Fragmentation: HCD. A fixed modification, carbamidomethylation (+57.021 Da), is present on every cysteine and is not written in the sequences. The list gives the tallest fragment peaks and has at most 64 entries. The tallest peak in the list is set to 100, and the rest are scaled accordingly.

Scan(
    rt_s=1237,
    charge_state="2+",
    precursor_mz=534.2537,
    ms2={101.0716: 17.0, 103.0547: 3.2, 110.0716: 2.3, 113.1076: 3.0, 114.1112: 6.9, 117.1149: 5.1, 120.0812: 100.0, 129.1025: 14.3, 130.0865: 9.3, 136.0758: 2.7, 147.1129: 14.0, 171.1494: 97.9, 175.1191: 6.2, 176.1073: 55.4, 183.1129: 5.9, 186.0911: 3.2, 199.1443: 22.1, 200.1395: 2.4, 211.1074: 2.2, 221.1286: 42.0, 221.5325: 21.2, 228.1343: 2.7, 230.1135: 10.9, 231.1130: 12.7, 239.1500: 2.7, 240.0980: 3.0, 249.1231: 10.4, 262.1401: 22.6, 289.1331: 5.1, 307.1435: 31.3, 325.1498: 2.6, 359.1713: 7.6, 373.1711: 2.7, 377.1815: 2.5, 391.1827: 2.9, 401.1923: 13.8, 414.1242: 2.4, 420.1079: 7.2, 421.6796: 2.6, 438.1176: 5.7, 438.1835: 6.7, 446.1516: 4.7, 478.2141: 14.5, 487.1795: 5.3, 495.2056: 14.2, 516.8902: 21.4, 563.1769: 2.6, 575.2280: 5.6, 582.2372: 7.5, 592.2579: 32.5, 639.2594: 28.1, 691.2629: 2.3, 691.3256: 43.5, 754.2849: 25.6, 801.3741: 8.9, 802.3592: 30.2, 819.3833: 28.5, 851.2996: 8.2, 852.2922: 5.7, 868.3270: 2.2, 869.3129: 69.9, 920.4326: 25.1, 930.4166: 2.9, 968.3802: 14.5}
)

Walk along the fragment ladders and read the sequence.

Converting the precursor at m/z 534.2537 (2+) to neutral mass gives 1066.493 Da.

y series, C-terminal end first, starting from the mass of water plus a proton (19.018):
y1 147.1129: +128.0951 = K
y2 262.1401: +115.0272 = D
y3 391.1827: +129.0426 = E
y4 478.2141: +87.0314 = S
y5 592.2579: +114.0438 = N
y6 691.3256: +99.0677 = V
y7 819.3833: +128.0577 = Q
y8 920.4326: +101.0493 = T
Going from the last y ion to the whole peptide (MH+): 147.07 = F

b ladder from the N-terminus, baseline proton = 1.007:
b2 249.1231: +248.1158 = a mass that would fit F + T
b3 377.1815: +128.0584 = Q

The matching sequence is FTQVNSEDK, which has a calculated mass of 1066.493 Da.

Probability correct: 99%
Interpreted peaks: {"101.0716": "Imm-Q", "120.0812": "Imm-F", "129.1025": "y1-H2O", "130.0865": "y1-NH3", "147.1129": "y1", "200.1395": "internal QV-CO", "221.1286": "a2", "228.1343": "internal QV", "230.1135": "internal TQ", "231.1130": "b2-H2O", "249.1231": "b2", "262.1401": "y2", "359.1713": "b3-H2O", "373.1711": "y3-H2O", "377.1815": "b3", "391.1827": "y3", "401.1923": "y7-H2O++", "446.1516": "internal NSED", "478.2141": "y4", "575.2280": "y5-NH3", "592.2579": "y5", "691.3256": "y6", "801.3741": "y7-H2O", "802.3592": "y7-NH3", "819.3833": "y7", "920.4326": "y8"}